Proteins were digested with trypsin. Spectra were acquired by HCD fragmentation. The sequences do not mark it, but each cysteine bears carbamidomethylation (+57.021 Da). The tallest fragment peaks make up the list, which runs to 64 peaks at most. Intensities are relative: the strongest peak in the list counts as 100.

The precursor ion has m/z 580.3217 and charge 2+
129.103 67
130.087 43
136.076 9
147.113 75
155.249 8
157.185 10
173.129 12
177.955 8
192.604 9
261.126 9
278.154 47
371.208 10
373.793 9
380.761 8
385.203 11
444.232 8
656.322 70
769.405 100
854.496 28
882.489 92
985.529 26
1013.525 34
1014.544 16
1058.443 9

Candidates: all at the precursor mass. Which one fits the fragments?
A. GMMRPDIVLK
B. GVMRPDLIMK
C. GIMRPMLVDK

Choose B, GVMRPDLIMK. Totals of matched b and y ions: 2 for A, 8 for B and 3 for C.

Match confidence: 99%
What each peak is:
mz,ion
147.113,y1
278.154,y2
444.232,b4
656.322,b6
769.405,b7
385.203,b7^2
882.489,b8
1013.525,b9
130.087,y1-NH3
261.126,y2-NH3
854.496,y7-H2O
985.529,y8-H2O
129.103,a2